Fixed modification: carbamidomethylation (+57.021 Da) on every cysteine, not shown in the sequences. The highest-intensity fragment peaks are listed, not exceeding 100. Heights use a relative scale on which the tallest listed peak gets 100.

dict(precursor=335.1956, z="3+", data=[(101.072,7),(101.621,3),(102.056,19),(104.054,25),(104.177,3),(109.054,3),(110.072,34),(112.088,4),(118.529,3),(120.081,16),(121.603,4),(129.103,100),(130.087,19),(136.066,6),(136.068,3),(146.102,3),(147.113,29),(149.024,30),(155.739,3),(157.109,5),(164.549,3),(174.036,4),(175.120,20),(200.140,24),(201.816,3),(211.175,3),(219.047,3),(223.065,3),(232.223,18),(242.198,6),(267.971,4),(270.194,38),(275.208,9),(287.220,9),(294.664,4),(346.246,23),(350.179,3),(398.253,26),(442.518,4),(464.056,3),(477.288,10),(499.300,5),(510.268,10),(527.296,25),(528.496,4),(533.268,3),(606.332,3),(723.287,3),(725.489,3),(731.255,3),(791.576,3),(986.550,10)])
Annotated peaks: 147.113 y1 | 275.208 y2 | 346.246 y3 | 477.288 y4 | 606.332 y5 | 270.194 b2 | 398.253 b3 | 527.296 b4 | 129.103 y1-H2O | 130.087 y1-NH3 | 294.664 y5-H2O++ | 510.268 b4-NH3 | 242.198 a2 | 499.300 a4 | 101.072 imm(Q) | 102.056 imm(E) | 104.054 imm(M) | 112.088 imm(R-NH3)
Match: RLQEMAKK
Estimated probability: 0.99
Other possibilities: none
PTMs: none
Formula: C42H78N14O12S
Intensity explained: 59%
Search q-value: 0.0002
Order not shown by the fragments: R1-L2

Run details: Sample organism: Mus musculus. The digestion used trypsin. The data come from Q Exactive HF. Processing: isotope clusters collapsed and converted to charge 1; other peaks left as measured.